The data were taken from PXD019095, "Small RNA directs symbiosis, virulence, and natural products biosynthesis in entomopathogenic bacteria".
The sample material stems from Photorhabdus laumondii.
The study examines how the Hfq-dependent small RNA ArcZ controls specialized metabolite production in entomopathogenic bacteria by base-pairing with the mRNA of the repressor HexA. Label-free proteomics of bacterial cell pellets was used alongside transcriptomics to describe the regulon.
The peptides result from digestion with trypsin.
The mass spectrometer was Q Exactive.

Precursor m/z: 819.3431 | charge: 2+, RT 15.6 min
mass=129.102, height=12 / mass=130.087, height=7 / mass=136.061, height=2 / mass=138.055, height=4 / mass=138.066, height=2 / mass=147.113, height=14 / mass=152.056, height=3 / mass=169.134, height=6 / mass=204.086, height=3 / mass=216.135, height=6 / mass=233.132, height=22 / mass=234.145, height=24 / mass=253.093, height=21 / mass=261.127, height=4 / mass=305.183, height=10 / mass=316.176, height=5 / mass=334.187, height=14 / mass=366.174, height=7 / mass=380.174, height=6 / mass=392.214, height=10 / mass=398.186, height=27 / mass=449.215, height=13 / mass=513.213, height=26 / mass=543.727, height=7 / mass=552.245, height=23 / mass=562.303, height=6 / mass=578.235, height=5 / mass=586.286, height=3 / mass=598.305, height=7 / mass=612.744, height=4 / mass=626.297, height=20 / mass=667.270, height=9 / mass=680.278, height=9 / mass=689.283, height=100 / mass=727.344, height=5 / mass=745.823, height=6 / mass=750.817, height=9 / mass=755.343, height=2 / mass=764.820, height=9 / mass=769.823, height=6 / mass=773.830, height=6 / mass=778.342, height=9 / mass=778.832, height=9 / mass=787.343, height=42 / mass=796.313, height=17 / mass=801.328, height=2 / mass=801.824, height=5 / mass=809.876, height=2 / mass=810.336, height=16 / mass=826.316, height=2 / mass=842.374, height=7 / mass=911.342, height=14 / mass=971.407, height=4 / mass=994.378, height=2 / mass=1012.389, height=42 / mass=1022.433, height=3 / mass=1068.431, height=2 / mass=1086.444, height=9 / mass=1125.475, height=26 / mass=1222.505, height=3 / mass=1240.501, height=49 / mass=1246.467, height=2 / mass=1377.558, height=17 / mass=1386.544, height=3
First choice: M(ox)LHDITDEDC(cam)SASK 99%
Modified residues: oxidation on M1 and carbamidomethylation on C10
Backbone bonds with an ion: 13 of 13
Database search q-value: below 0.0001
Measured neutral mass: 1636.672 Da
Fragment assignments: 129.102 = y1-H2O; 130.087 = y1-NH3; 147.113 = y1; 216.135 = y2-H2O; 233.132 = a2; 234.145 = y2; 253.093 = int. HD; 261.127 = b2; 305.183 = y3; 334.187 = b3-CH4SO; 366.174 = int. LHD; 380.174 = b3-H2O; 392.214 = y4; 398.186 = b3; 449.215 = b4-CH4SO; 513.213 = b4; 543.727 = b9++; 552.245 = y5; 562.303 = b5-CH4SO; 598.305 = a5; 626.297 = b5; 667.270 = y6; 680.278 = y12-H2O++; 689.283 = y12++; 727.344 = b6; 745.823 = y13++; 787.343 = precursor-CH4SO++; 796.313 = y7; 810.336 = precursor-H2O++; 842.374 = b7; 911.342 = y8; 971.407 = b8; 994.378 = y9-H2O; 1012.389 = y9; 1022.433 = b9-CH4SO; 1068.431 = b9-H2O; 1086.444 = b9; 1125.475 = y10; 1240.501 = y11; 1246.467 = b10; 1377.558 = y12